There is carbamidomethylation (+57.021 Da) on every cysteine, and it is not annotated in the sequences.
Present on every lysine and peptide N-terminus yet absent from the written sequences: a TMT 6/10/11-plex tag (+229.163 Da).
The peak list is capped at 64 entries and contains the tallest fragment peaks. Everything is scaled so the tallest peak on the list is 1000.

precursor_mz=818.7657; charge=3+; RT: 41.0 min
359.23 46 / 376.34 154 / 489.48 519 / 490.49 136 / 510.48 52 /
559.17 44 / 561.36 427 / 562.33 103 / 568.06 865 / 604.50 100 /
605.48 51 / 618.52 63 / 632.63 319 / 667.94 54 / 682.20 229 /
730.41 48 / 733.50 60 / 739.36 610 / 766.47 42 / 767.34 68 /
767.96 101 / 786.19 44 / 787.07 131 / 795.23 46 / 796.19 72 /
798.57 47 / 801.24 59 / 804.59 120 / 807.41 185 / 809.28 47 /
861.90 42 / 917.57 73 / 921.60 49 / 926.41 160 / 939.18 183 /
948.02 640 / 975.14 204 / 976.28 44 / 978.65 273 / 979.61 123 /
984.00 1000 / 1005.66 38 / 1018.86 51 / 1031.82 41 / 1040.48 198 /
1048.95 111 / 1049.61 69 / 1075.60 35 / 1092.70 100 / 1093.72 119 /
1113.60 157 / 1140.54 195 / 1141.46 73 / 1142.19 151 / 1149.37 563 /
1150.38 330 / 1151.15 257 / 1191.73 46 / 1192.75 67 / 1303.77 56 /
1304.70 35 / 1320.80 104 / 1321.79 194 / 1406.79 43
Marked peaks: y1 +K = 376.34 | y2 +I = 489.48 | y3 +D = 604.50 | y4 +E = 733.50 | y6 +TS = 921.60 | y7 +G = 978.65 | y8 +N = 1092.70 | y9 +V = 1191.73 | y10 +E = 1320.80 | y15^2 = 1048.95 | b1 +E = 359.23 | b3 +SD = 561.36 | b5^2 +TK = 510.48 | b6^2 +N(deam) = 568.06 | b7^2 +E = 632.63 | b8^2 +V = 682.20 | b9^2 +N = 739.36 | b13^2 = 926.41 | b15^2 +DI = 1040.48 | y8-17 = 1075.60 | y10-17 = 1303.77 | y2+i = 490.49 | b3+i = 562.33 | y3+i = 605.48 | y7+i = 979.61 | y10-17+i = 1304.70
Shortlist:
- ESDTKN(deam)EVNGTSEDIK (90%)
Modified residues: deamidation on N6 | Calculated monoisotopic mass: 2453.2742 Da | From protein: Luc7-like protein 3 (LUC7L3, O95232) | Location: 409-424 | Species: Homo sapiens | Observed mass: 2453.275 Da | Residues the ladder does not order: S2-D3, T4-K5, T11-S12

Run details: Material from Homo sapiens was analysed. Experimental condition: run type: fraction series; strain: Jurkat; material: cells; health: T-cell acute lymphoblastic leukemia cell line; time: 4 hours; tmt channels: vehicle (DMSO) x3, ALV1 1 µM, ALV2 1 µM; fraction: 21. Digestion was done with trypsin. MS instrument: Orbitrap Fusion Lumos | fragmentation: CID. Low-resolution MS/MS; allow 0.5 m/z on fragment masses.